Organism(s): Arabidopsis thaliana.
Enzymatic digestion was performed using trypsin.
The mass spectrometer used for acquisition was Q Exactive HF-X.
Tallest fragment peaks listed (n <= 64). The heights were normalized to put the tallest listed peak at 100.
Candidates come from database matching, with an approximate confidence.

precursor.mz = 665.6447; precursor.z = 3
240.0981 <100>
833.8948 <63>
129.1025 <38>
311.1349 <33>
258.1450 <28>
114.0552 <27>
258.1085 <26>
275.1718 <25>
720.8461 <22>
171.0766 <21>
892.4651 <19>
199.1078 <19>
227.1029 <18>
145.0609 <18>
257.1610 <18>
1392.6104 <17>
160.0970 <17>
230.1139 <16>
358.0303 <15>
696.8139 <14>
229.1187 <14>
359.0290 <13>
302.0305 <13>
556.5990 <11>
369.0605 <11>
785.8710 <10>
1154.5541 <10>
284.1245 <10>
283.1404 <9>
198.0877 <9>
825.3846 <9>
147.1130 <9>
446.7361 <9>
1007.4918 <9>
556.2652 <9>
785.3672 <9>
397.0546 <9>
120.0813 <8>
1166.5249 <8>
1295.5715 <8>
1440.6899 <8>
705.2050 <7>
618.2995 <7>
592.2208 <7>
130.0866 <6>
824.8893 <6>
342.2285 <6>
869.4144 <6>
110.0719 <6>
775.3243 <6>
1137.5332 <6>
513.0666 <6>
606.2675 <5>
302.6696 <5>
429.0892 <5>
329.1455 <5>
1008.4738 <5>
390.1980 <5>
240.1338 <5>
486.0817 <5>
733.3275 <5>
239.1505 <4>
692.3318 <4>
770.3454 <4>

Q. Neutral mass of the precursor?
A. Result 1993.912 Da; calc: (m/z − 1.00728) × 3.

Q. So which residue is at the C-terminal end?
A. Lysine, i.e. K.

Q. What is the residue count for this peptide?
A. It contains 18 residues.

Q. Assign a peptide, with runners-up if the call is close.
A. [Acetyl]-AGSAPEGTQFDARQFDQK, probability 0.99

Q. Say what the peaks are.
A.
| m/z | ion |
|---|---|
| 147.1130 | y1+ |
| 275.1718 | y2+ |
| 390.1980 | y3+ |
| 892.4651 | y7+ |
| 446.7361 | y7++ |
| 1007.4918 | y8+ |
| 1154.5541 | y9+ |
| 692.3318 | y11++ |
| 1440.6899 | y12+ |
| 720.8461 | y12++ |
| 785.3672 | y13++ |
| 833.8948 | y14++ |
| 869.4144 | y15++ |
| 114.0552 | b1+ |
| 171.0766 | b2+ |
| 258.1085 | b3+ |
| 329.1455 | b4+ |
| 129.1025 | y1-H2O+ |
| 130.0866 | y1-NH3+ |
| 257.1610 | y2-H2O+ |
| 258.1450 | y2-NH3+ |
| 1137.5332 | y9-NH3+ |
| 824.8893 | y14-H2O++ |
| 825.3846 | y14-NH3++ |
| 240.0981 | b3-H2O+ |
| 311.1349 | b4-H2O+ |
| 230.1139 | a3+ |
| 145.0609 | int(GS) |
| 199.1078 | int(PE-CO) |
| 227.1029 | int(PE) |
| 284.1245 | int(PEG) |
| 120.0813 | imm(F) |
| 785.8710 | y13++ M+1 |

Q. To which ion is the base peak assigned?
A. Peak m/z 240.0981 -> b3-H2O+: the first 3 residues (AGS), charge 1+ after loss of water.

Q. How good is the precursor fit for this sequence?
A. The m/z calculates to 665.6449, so the error is -0.4 ppm.

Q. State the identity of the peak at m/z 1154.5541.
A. At m/z 1154.5541 the ion is y9+, which denotes the last 9 residues (FDARQFDQK), charge 1+.

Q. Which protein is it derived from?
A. Eukaryotic initiation factor 4A-1 (EIF4A1, P41376), residues 2 to 19; the same sequence is also encoded elsewhere (other genes: 2).